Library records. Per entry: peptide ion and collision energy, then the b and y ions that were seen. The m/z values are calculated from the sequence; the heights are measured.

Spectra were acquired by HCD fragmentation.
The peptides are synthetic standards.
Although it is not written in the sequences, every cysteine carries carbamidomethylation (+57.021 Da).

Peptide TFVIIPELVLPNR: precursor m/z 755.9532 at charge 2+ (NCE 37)
175.119 [5] y1
249.123 [78] b2
289.162 [1] y2
348.192 [69] b3
386.215 [13] y3
461.276 [11] b4
469.277 [2] y8(2+)
499.299 [8] y4
525.819 [1] y9(2+)
574.360 [1] b5
598.367 [6] y5
711.451 [13] y6
840.494 [4] y7
937.547 [100] y8
1050.631 [17] y9
1163.715 [13] y10
1262.783 [5] y11

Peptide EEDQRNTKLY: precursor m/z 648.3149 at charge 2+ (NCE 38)
182.081 [36] y1
259.092 [9] b2
295.165 [37] y2
423.260 [4] y3
501.236 [5] b8(2+)
557.778 [69] b9(2+)
658.279 [16] b5
772.322 [26] b6
873.370 [45] b7
922.510 [16] y7
1001.465 [100] b8
1037.537 [17] y8
1114.549 [5] b9

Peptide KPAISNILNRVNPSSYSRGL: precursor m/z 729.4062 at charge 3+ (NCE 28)
132.102 [1] y1
189.123 [1] y2
226.155 [16] b2
297.192 [7] b3
410.276 [12] b4
432.257 [1] y4
433.722 [5] y8(2+)
490.743 [1] y9(2+)
497.308 [2] b5
554.335 [3] b10(2+)
595.320 [2] y5
603.870 [2] b11(2+)
611.351 [1] b6
618.328 [2] y11(2+)
660.891 [7] b12(2+)
675.350 [8] y12(2+)
682.352 [3] y6
709.417 [2] b13(2+)
731.892 [21] y13(2+)
752.933 [1] b14(2+)
769.384 [2] y7
788.434 [11] y14(2+)
796.449 [1] b15(2+)
837.519 [1] b8
845.455 [16] y15(2+)
866.437 [12] y8
877.981 [1] b16(2+)
888.971 [62] y16(2+)
945.513 [35] y17(2+)
980.480 [5] y9
981.032 [52] y18(2+)
1029.558 [100] y19(2+)
1079.548 [2] y10

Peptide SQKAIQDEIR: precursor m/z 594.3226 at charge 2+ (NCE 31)
175.119 [8] y1
216.098 [36] b2
288.203 [19] y2
344.193 [7] b3
415.230 [27] b4
417.246 [13] y3
486.777 [54] y8(2+)
528.314 [9] b5
532.273 [11] y4
550.807 [2] y9(2+)
656.373 [2] b6
660.331 [35] y5
771.400 [3] b7
773.415 [58] y6
844.452 [100] y7
900.442 [3] b8
972.547 [48] y8
1013.526 [1] b9

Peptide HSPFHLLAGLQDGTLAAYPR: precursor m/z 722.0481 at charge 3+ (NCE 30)
175.119 [8] y1
225.098 [45] b2
272.172 [24] y2
303.643 [64] b5(2+)
360.185 [92] b6(2+)
416.727 [49] b7(2+)
435.235 [23] y3
452.245 [47] b8(2+)
469.219 [16] b4
480.756 [100] b9(2+)
506.272 [39] y4
537.298 [28] b10(2+)
577.309 [73] y5
601.327 [27] b11(2+)
606.278 [32] b5
658.841 [23] b12(2+)
687.352 [10] b13(2+)
690.393 [42] y6
719.362 [16] b6
737.875 [15] b14(2+)
791.441 [19] y7
794.418 [11] b15(2+)
829.936 [3] b16(2+)
832.446 [18] b7
848.462 [86] y8
865.455 [21] b17(2+)
903.484 [18] b8
960.505 [21] b9
963.489 [96] y9
970.523 [10] y18(2+)
1014.039 [4] y19(2+)
1073.589 [26] b10
1091.548 [60] y10
1204.632 [10] y11
1261.654 [35] y12
1332.691 [27] y13
1445.775 [8] y14

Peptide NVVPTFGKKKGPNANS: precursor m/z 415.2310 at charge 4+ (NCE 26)
106.050 [83] y1
214.119 [100] b2
220.093 [5] y2
313.187 [33] b3
315.182 [2] y9(3+)
410.240 [9] b4
422.240 [30] b8(2+)
449.246 [75] y13(3+)
480.277 [3] b14(3+)
482.268 [19] y14(3+)
511.287 [3] b5
518.291 [6] b15(3+)
574.315 [21] y11(2+)
624.838 [16] y12(2+)
673.365 [57] y13(2+)
715.377 [6] b7
719.912 [7] b14(2+)

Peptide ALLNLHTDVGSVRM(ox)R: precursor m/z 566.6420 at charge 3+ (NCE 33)
175.119 [15] y1
185.128 [73] b2
298.213 [14] b3
322.154 [2] y2
361.192 [6] y6(2+)
410.727 [55] y7(2+)
412.255 [17] b4
468.240 [14] y8(2+)
489.274 [3] b9(2+)
518.764 [42] y9(2+)
525.340 [3] b5
561.301 [15] b11(2+)
587.293 [100] y10(2+)
643.835 [49] y11(2+)
664.356 [4] y5
700.857 [91] y12(2+)
721.377 [5] y6
757.399 [69] y13(2+)
820.446 [10] y7
878.473 [6] b8
1034.563 [3] b10

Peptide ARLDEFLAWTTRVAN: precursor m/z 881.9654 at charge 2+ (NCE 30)
228.146 [9] b2
456.257 [100] b4
585.299 [21] b5
730.886 [19] b12(2+)
815.939 [38] b14(2+)
845.452 [13] b7
847.442 [23] y7
916.489 [16] b8
918.479 [17] y8
1102.568 [12] b9
1178.632 [21] y10
1307.674 [28] y11